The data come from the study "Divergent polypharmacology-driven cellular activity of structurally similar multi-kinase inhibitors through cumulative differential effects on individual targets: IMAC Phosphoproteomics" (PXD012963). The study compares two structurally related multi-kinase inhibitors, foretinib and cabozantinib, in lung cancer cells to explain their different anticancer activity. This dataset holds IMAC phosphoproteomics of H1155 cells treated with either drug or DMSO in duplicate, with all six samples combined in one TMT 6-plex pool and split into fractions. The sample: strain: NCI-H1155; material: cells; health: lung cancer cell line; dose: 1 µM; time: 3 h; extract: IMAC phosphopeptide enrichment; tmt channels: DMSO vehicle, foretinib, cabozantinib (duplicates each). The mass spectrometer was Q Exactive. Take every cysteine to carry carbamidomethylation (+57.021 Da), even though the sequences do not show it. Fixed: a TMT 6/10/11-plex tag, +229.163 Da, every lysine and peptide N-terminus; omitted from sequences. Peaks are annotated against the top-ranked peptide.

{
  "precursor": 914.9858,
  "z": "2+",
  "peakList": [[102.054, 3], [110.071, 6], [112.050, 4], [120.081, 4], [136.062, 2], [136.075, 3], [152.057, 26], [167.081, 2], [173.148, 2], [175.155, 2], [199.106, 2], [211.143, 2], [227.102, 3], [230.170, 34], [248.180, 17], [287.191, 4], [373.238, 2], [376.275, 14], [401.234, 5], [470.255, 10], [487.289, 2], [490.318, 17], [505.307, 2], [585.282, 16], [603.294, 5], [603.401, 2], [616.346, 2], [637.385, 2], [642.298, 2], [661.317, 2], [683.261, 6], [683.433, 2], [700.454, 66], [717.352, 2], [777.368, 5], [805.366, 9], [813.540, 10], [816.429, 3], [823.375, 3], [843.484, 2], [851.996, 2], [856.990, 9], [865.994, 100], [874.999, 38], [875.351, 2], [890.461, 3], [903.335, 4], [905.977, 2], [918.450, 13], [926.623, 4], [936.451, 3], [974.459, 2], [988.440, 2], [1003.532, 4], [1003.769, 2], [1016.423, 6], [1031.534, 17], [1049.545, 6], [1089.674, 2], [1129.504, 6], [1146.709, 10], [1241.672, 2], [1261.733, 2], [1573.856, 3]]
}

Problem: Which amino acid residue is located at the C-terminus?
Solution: The residue is lysine (K).

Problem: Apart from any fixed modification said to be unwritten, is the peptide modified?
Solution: Yes, report phosphorylation on S3.

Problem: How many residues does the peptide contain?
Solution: Length: 12 residues.

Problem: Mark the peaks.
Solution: 376.275 y1 +K, 490.318 y2 +N, 603.401 y3 +I, 700.454 y4 +P, 813.540 y5 +I, 926.623 y6 +I, 1089.674 y7 +Y, 1146.709 y8 +G, 1261.733 y9 +D, 287.191 b1 +G, 401.234 b2 +N, 683.261 b4 +S(ph)D, 903.335 b6 +GY, 1016.423 b7 +I, 1129.504 b8 +I, 683.433 y4-NH3, 470.255 b3-H3PO4, 585.282 b4-H3PO4, 642.298 b5-H3PO4, 805.366 b6-H3PO4, 918.450 b7-H3PO4, 1031.534 b8-H3PO4, 1241.672 b10-H3PO4, 373.238 a2, 875.351 a6, 988.440 a7, 865.994 precursor-H3PO4²⁺, 905.977 precursor-H2O²⁺, 211.143 int IP, 487.289 int YIIP, 136.075 imm. Y, 230.170 whole tag

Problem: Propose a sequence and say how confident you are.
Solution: GNS(ph)DGYIIPINK (99%)